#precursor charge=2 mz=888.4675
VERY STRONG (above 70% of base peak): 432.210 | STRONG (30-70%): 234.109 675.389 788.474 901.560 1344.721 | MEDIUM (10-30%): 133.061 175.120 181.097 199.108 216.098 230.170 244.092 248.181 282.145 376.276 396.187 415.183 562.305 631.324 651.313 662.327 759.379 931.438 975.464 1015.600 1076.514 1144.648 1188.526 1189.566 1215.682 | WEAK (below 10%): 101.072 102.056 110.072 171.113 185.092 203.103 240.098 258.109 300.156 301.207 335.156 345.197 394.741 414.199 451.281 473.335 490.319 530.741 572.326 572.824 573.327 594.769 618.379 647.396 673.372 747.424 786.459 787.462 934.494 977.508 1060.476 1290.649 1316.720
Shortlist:
#1 (tmt)-ASSSILINEAEPTTN	0.99
Mods: a TMT 6/10/11-plex tag on the N-terminus
Elemental formula: C72[13C]4H127N18[15N]O29
Theoretical neutral mass: 1774.9152 Da
Precursor error: +3.0 ppm
Explained intensity: 62%
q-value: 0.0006
From protein: NSFL1 cofactor p47 (Nsfl1c, O35987)
Protein positions: 283-297
Neutral mass: 1774.920 Da
Termini: one end was not made by the enzyme
Order not fixed by the main ion series: none
Fragment ions:
mz,ion
133.061,y1 +N
234.109,y2 +T
335.156,y3 +T
432.210,y4 +P
301.207,b1 +(tmt)-A
562.305,b4 +SSS
675.389,b5 +I
788.474,b6 +L
901.560,b7 +I
1015.600,b8 +N
1144.648,b9 +E
1215.682,b10 +A
1344.721,b11 +E
216.098,y2-18
414.199,y4-18
415.183,y4-17
647.396,a5
171.113,int. PT-28
181.097,int. PT-18
185.092,int. TT-18
199.108,int. PT
203.103,int. TT
244.092,int. NE
282.145,int. PTT-18
300.156,int. PTT
102.056,imm(E)
230.170,tag ion

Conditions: The biological material was derived from Rattus norvegicus. Experimental condition: material: adenohypophysis; multiplexed conditions: negative control and GnRH (gonadorelin) treated. Proteolysis was carried out with trypsin. Acquisition: HCD on Q Exactive HF.